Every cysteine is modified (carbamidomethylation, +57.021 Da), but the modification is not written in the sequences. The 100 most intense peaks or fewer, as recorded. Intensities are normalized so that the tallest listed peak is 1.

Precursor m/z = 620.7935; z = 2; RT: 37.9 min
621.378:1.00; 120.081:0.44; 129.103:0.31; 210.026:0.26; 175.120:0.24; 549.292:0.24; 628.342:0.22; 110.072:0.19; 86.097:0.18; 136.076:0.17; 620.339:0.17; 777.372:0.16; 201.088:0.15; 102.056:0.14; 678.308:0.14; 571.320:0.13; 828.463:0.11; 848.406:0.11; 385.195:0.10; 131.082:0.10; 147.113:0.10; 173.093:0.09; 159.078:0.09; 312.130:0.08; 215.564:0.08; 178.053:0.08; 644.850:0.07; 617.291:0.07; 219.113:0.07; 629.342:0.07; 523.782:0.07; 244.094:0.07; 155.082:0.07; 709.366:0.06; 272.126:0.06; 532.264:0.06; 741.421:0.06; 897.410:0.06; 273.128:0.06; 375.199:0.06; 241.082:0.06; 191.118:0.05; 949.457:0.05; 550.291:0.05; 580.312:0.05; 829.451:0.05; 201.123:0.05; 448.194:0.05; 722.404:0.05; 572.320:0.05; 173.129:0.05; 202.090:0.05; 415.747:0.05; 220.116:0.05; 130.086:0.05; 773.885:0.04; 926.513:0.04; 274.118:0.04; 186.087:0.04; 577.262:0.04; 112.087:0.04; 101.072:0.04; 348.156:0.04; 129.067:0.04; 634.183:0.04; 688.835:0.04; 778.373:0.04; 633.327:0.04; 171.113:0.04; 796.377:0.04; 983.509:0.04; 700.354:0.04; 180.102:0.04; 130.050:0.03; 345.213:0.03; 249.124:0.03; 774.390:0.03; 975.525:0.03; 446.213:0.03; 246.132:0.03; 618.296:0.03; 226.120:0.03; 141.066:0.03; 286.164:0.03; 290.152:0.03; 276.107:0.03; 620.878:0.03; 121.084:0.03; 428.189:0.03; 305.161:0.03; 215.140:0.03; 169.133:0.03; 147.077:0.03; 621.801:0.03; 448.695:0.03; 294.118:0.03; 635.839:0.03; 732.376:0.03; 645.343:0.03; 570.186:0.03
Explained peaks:
175.120	y1 +R
375.199	y3 +AE
577.262	y5 +SD
678.308	y6 +T
777.372	y7 +V
848.406	y8 +A
949.457	y9 +T
274.118	b3-H2O
102.056	imm E
112.087	imm R-NH3
120.081	imm F
121.084	imm F 13C
778.373	y7 13C
Best match: GSFTAVTSDAER
Posterior probability: 99%
Modified residues: none; Molecular formula: C51H81N15O21; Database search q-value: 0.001; Precursor neutral mass: 1239.572 Da

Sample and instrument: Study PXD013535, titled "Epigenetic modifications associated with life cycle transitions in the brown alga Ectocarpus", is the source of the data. The sample comes from Ectocarpus siliculosus. Sample details: strain: Ec32; material: histones from isolated nuclei; extract: acid-extracted histones, SDS-PAGE gel band, protease digest. The enzyme used for digestion was trypsin. The peptide ions were fragmented by HCD; the mass spectrometer was Q Exactive HF-X.